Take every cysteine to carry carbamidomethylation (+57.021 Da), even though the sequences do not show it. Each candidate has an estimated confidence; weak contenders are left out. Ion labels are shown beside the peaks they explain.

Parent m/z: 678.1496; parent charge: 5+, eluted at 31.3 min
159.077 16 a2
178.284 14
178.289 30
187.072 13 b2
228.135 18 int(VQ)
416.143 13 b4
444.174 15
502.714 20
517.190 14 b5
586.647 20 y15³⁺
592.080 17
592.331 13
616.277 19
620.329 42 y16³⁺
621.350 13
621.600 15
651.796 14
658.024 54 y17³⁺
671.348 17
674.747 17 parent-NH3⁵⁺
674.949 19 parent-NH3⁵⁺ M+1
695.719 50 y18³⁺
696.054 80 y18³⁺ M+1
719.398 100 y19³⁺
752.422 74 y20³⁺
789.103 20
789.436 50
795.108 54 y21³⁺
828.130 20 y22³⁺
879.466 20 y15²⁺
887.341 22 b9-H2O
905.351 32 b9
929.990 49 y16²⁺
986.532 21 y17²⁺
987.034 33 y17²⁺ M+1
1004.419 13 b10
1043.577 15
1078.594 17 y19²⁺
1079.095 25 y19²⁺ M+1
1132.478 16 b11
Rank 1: DANDTGSTE(me)VQVALLTAQINHLQGHFAEHKK
P(correct): 35%
Observed mass: 3385.712 Da

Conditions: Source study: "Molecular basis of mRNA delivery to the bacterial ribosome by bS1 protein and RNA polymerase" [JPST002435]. Sample organism: Escherichia coli. Experimental condition: fraction: peptide SEC fraction 6. Proteolysis: trypsin. The measurements used Orbitrap Fusion Lumos as the mass spectrometer and HCD for fragmentation.